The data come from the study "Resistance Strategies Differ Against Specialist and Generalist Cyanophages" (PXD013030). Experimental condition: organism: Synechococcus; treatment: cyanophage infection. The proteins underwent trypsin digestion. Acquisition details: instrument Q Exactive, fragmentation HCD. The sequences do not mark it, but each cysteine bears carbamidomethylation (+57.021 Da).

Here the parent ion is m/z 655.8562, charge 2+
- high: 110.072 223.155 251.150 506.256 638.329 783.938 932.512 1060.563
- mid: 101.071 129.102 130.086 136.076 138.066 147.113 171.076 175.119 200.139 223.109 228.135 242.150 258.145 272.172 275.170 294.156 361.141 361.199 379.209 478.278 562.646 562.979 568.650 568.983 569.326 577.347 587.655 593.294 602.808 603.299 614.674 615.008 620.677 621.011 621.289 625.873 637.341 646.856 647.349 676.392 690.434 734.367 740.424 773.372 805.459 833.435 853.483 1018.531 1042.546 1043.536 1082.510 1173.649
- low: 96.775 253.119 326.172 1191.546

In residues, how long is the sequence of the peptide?
12 residues long.

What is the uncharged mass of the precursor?
Computed: 1309.698 Da. Method: (m/z − 1.00728) × 2.

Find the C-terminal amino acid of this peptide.
K, lysine.

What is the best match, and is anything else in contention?
HLQVVQ[Deamidated]DGSAKK
Confidence: strong
Next best: none

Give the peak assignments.
251.15 → b_2
110.07 → immonium H
223.16 → a_2
1060.56 → y_10
932.51 → y_9
361.20 → b_3-H2O
1043.54 → y_10-NH3
833.44 → y_8
478.28 → b_4
734.37 → y_7
129.10 → y_1-H2O
1173.65 → y_11
646.86 → precursor-H2O++
647.35 → precursor-NH3++
147.11 → y_1
379.21 → b_3
242.15 → internal-LQ
577.35 → b_5
200.14 → internal-AK
101.07 → immonium Q
130.09 → y_1-NH3
1042.55 → y_10-H2O
228.14 → internal-QV

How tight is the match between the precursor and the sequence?
Calculated m/z: 655.8568; error: -0.9 ppm.

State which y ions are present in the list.
y1, y7, y8, y9, y10 and y11.

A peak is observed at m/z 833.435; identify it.
The annotation at m/z 833.435 is y_8, which stands for the last 8 residues (VQDGSAKK), charge 1+.

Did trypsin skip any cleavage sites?
The missed-cleavage count is 1, with no cut after K11.